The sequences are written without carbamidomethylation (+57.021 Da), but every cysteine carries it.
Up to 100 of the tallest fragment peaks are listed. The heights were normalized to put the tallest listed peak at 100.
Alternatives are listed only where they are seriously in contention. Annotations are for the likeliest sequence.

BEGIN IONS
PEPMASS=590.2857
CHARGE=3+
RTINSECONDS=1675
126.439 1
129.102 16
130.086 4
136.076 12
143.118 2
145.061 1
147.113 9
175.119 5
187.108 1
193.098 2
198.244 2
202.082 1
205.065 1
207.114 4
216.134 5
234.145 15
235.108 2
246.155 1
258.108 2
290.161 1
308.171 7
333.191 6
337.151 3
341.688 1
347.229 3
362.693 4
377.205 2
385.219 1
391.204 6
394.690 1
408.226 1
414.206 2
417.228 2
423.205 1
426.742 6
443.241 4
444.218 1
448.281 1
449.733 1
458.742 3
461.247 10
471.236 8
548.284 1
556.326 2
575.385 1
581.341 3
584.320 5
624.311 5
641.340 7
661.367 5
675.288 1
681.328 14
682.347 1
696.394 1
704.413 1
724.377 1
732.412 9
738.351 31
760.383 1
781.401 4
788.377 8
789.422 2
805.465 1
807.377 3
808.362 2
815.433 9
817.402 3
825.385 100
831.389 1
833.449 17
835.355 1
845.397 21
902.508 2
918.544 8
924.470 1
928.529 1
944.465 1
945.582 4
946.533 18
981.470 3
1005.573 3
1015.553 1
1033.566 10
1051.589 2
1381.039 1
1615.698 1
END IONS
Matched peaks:
y(1)	175.119
y(2)	246.155
y(3)	333.191
y(4)	461.247
y(5)	624.311
y(6)	681.328
y(7)	738.351
y(8)	825.385
y(10)	981.470
b(3)	308.171
b(4)	471.236
b(5)	584.320
b(6)	641.340
b(7)	788.377
b(7)^2+	394.690
b(8)	845.397
b(8)^2+	423.205
b(9)	944.465
y(4)-18	443.241
y(4)-17	444.218
y(8)-18	807.377
y(8)-17	808.362
b(3)-18	290.161
b(7)-64	724.377
b(8)-64	781.401
a(2)	143.118
a(5)	556.326
a(7)	760.383
a(8)	817.402
int. SG	145.061
int. VS	187.108
int. SGG	202.082
int. GM(ox)	205.065
imm. Y	136.076
Best candidate: GIHYIGM(ox)GVSGGYQSAR
Confidence in the match: confident
Lower-ranked matches: none
Modified residues: oxidation on M7; Molecular formula: C76H117N23O24S; Error: -0.6 ppm; Share of listed intensity explained: 57%; Bonds covered: 14 of 16; From protein: 6-phosphogluconate dehydrogenase, decarboxylating (SMACR_01516, A0A8S8ZE71); Protein positions: 126-142; Taxon: Sordaria macrospora; Order not shown by the fragments: G1-H3
Probable second peptide in the scan: RVEYLATLSK (2+, m/z 590.34): y(1) 147.113, y(2) 234.145, y(3) 347.229, b(3) 385.219, b(4) 548.284, b(5) 661.367, b(7) 833.449, b(8) 946.533, b(9) 1033.566

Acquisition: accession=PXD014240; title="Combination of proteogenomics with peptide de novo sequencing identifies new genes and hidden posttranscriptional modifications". Sample source (organism): Sordaria macrospora. The sample: strain: R19027 (wild type); genotype: wild type; genome: PRJNA391581; material: mycelium; time: 7 days; medium: BMM liquid medium; method: trypsin digestion, pH 8. Enzyme used for proteolysis: trypsin.